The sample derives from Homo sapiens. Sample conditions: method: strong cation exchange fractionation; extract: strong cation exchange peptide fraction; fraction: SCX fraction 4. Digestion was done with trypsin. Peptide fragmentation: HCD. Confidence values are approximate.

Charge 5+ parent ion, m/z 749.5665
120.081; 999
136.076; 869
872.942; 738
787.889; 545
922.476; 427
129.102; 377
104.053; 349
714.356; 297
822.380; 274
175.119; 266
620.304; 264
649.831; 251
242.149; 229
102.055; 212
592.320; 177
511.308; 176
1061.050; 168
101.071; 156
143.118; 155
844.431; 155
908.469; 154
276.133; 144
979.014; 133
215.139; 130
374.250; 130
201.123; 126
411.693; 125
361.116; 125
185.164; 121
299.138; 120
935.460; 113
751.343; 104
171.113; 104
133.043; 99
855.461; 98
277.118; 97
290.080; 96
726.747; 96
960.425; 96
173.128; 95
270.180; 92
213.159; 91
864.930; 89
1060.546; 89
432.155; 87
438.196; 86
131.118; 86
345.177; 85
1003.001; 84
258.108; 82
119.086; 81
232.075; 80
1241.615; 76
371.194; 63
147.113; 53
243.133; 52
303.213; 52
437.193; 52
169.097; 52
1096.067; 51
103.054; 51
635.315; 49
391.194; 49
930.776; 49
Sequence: FQSSAVMALQEAC(+57.02)EAYLVGLFEDTNLC(+57.02)AIHAKR picked at isotope +1 (90%)
Elemental formula: C163H256N44O51S3
Calculated mass: 3741.7953 Da
Cleavages seen: 20 of 32
From protein: Histone H3.1 (H3C1, P68431)
Observed mass: 3742.796 Da (M+1 peak)
Residues whose order the peaks leave open: F1-Q2, S3-V6, Q10-E14, T24-L26, C27-I29
Ions assigned: [(101.07, "imm. Q"), (102.06, "imm. E"), (104.05, "imm. M"), (120.08, "imm. F"), (133.04, "imm. C(cam)"), (136.08, "imm. Y"), (143.12, "int. AV-CO"), (171.11, "int. AV"), (175.12, "y1"), (185.16, "int. LV-CO"), (213.16, "int. LV"), (232.08, "int. AC(+57.02)"), (242.15, "int. LQ"), (258.11, "int. QE"), (270.18, "int. LVG"), (276.13, "b2"), (277.12, "int. FE"), (290.08, "int. C(+57.02)E"), (303.21, "y2"), (345.18, "int. SSAV"), (361.12, "int. EAC(+57.02)"), (371.19, "int. LQE"), (374.25, "y3"), (432.16, "int. AC(+57.02)EA"), (511.31, "y4"), (592.32, "y10 2+"), (620.30, "b6"), (649.83, "y11 2+"), (714.36, "y12 2+"), (751.34, "b7"), (787.89, "y13 2+"), (822.38, "b8"), (844.43, "y14 2+"), (855.46, "y7"), (872.94, "y15 2+"), (922.48, "y16 2+"), (935.46, "b9"), (979.01, "y17 2+"), (1060.55, "y18 2+"), (1061.05, "y18 2+ M+1"), (1096.07, "y19 2+")]